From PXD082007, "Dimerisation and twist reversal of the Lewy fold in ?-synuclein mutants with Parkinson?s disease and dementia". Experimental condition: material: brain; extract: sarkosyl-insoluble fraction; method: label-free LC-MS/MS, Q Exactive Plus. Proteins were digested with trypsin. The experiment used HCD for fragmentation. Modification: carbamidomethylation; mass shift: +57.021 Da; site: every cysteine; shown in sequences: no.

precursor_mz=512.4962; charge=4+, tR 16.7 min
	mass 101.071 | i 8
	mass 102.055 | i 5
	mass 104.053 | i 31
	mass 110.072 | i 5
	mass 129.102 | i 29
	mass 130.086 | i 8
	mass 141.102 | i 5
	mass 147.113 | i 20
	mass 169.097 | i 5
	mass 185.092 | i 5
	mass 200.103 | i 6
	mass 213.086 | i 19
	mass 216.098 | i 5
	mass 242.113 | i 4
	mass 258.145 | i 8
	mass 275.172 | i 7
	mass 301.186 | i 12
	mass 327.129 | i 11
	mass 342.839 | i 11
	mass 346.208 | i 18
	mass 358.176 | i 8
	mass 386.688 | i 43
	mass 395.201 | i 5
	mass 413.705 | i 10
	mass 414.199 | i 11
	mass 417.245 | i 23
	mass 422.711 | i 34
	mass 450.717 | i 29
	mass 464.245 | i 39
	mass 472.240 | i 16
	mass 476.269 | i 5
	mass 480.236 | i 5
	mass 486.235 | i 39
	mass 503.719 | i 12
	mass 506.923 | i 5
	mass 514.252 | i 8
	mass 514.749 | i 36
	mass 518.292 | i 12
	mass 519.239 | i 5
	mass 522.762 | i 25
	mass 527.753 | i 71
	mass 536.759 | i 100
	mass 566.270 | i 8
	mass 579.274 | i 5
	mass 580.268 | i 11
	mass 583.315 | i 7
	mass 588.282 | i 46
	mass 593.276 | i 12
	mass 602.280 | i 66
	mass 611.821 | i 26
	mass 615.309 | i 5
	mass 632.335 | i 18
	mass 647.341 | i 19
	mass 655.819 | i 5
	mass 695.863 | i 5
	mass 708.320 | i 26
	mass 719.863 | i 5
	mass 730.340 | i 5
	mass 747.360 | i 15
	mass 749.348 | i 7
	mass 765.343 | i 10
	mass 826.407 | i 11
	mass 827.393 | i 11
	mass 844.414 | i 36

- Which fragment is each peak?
  536.759	b(9)++
527.753	b(9)-H2O++
602.280	b(10)++
386.688	b(6)++
486.235	b(8)++
844.414	y(8)
422.711	y(8)++
104.053	Imm-M
450.717	b(7)++
129.102	y(1)-H2O
708.320	b(12)++
417.245	y(4)
147.113	y(1)
213.086	internal PD
346.208	y(3)
632.335	y(6)
747.360	y(7)
518.292	y(5)
593.276	b(10)-H2O++
827.393	y(8)-NH3
826.407	y(8)-H2O
327.129	internal PDN
414.199	y(8)-NH3++
413.705	y(8)-H2O++
765.343	b(13)++
130.086	y(1)-NH3
258.145	y(2)-NH3
358.176	b(9)+++
101.071	Imm-Q
275.172	y(2)
200.103	internal QA
216.098	internal NT
730.340	y(7)-NH3
185.092	internal PD-CO
615.309	y(6)-NH3
102.055	Imm-E

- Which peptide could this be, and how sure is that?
  * RERNTDQATMPDNTAAQK - confident, 99%

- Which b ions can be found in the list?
  b6, b7, b8, b9, b10, b12 and b13.